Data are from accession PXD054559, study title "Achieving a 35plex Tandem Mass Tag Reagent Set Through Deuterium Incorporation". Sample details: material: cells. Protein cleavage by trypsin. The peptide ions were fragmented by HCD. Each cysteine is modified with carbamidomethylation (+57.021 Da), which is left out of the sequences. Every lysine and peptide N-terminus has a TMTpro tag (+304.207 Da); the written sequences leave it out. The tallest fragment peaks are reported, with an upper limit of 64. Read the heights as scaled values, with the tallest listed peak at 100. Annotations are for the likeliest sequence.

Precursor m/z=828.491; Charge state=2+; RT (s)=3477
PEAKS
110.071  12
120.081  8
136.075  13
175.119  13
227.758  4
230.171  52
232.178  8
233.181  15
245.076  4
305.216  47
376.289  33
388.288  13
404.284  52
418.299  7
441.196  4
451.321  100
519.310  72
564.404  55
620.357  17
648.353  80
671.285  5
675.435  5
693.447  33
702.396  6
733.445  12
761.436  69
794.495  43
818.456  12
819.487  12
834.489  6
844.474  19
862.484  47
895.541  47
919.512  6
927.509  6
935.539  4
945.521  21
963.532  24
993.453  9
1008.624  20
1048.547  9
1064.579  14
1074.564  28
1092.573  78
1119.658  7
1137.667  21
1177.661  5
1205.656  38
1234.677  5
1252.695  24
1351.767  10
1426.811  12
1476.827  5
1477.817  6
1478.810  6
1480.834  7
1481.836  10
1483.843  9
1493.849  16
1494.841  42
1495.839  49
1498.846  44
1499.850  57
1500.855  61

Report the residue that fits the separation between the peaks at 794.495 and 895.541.
A difference of 101.046 is observed; it matches threonine (T), residue mass 101.048.

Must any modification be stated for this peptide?
No modifications to list.

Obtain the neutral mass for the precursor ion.
It comes to 1654.967 Da, via (m/z − 1.00728) × 2.

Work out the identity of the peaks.
y1 +K = 451.321, y2 +I = 564.404, y3 +E = 693.447, y4 +T = 794.495, y5 +T = 895.541, y6 +L = 1008.624, y7 +E = 1137.667, y8 +D = 1252.695, b1 +V = 404.284, b2 +D = 519.310, b3 +E = 648.353, b4 +L = 761.436, b5 +T = 862.484, b6 +T = 963.532, b7 +E = 1092.573, b8 +I = 1205.656, y3-H2O = 675.435, y7-H2O = 1119.658, y8-H2O = 1234.677, b5-H2O = 844.474, b6-H2O = 945.521, b7-H2O = 1074.564, a1 = 376.289, a3 = 620.357, a4 = 733.445, a5 = 834.489, a6 = 935.539, a7 = 1064.579, a8 = 1177.661, prec-H2O^2 = 819.487, int. DE = 245.076, cleaved tag = 305.216

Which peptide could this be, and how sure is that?
1. VDELTTEIK, probability 0.99

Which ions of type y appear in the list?
y1, y2, y3, y4, y5, y6, y7 and y8.

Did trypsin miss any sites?
Missed cleavages: none.